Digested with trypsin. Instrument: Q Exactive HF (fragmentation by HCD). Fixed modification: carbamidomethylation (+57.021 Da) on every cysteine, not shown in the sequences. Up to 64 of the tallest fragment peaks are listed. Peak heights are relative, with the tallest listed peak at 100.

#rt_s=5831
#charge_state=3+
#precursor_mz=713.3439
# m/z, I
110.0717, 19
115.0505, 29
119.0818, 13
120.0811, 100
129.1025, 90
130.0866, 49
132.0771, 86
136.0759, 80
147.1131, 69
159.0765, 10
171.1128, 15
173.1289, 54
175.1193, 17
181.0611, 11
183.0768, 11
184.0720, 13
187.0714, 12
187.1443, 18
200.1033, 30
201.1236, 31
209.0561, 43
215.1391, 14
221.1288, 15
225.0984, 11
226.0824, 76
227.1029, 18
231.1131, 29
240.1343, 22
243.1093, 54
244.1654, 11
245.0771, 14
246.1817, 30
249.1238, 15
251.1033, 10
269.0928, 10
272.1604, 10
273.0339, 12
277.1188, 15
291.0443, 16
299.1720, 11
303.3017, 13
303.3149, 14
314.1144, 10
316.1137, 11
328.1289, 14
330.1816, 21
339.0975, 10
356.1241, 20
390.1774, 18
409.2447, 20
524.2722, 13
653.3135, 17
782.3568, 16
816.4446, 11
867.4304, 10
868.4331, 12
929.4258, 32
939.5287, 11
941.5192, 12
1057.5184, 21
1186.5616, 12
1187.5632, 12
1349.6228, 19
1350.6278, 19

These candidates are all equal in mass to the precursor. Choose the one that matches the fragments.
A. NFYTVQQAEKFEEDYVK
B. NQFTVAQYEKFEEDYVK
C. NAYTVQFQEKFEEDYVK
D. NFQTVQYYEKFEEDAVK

Answer: B, NQFTVAQYEKFEEDYVK. Per candidate, the matched b and y ions number 9 for A, 12 for B, 9 for C and 3 for D.

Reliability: firm
Peak annotations:
imm(F) 120.0811
y1-H2O+ 129.1025
y1-NH3+ 130.0866
imm(Y) 136.0759
y1+ 147.1131
int VA 171.1128
int TV-CO 173.1289
int AQ 200.1033
int TV 201.1236
int FT-CO 221.1288
b2-H2O+ 225.0984
b2-NH3+ 226.0824
int FT-H2O 231.1131
b2+ 243.1093
int ED 245.0771
y2+ 246.1817
int FT 249.1238
int TVA 272.1604
int FE 277.1188
int VAQ 299.1720
b3+ 390.1774
y3+ 409.2447
y4+ 524.2722
y5+ 653.3135
y6+ 782.3568
y7+ 929.4258
y8+ 1057.5184
y9+ 1186.5616
y9+ 13C 1187.5632
y10+ 1349.6228
y10+ 13C 1350.6278